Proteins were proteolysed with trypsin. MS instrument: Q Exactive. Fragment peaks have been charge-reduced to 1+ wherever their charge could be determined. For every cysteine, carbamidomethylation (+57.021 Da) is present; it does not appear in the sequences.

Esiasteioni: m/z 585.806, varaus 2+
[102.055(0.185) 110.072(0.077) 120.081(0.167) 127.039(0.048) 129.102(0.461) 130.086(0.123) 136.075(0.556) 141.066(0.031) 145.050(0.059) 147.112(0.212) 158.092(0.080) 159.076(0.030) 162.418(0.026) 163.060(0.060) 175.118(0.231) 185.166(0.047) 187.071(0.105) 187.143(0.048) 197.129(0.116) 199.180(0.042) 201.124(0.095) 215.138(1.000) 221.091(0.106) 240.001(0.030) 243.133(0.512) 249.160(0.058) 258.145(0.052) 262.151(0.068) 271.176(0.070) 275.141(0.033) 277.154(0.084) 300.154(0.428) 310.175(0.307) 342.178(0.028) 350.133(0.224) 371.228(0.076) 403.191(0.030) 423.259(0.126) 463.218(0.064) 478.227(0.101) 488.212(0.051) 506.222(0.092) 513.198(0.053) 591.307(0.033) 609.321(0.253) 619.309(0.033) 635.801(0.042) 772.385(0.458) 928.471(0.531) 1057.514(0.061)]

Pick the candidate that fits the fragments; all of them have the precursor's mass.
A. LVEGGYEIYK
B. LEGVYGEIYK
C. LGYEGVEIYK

Option B, LEGVYGEIYK.

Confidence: confident
Identified fragments: a2 = 215.138, imm(Y) = 136.075, y8 = 928.471, b2 = 243.133, y1-H2O = 129.102, y6 = 772.385, b3 = 300.154, y2 = 310.175, y5 = 609.321, internal YGE = 350.133, y1 = 147.112, imm(E) = 102.055, y3 = 423.259, y1-NH3 = 130.086, internal YG = 221.091, internal EG = 187.071, internal IY = 277.154, internal YGEI = 463.218, y9 = 1057.514, internal IY-CO = 249.160, y5-H2O = 591.307, b6 = 619.309, internal EG-CO = 159.076